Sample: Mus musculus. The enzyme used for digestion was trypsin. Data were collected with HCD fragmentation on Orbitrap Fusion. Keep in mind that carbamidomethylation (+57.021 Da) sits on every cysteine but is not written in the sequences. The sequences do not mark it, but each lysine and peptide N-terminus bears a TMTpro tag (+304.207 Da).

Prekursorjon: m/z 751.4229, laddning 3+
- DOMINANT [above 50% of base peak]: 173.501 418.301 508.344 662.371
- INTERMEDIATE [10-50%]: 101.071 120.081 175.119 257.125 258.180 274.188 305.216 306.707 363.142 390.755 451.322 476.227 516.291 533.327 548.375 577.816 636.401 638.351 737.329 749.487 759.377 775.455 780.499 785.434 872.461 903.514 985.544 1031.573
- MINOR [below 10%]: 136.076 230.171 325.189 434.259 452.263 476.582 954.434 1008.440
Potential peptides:
1) EVEIQQLTEELQGK: 99%
Precursor mass error: -3.9 ppm | Matched intensity: 36% | Backbone bonds with an ion: 10 of 13 | Organism: Mus musculus | Measured neutral mass: 2251.247 Da | Stretches of unproven order: L7-E10
Explained peaks:
Imm-Q	101.071
intact tag	305.216
b1	434.259
y1	451.322
y2	508.344
b2	533.327
y3	636.401
b3	662.371
y4	749.487
b4	775.455
b5	903.514
b6	1031.573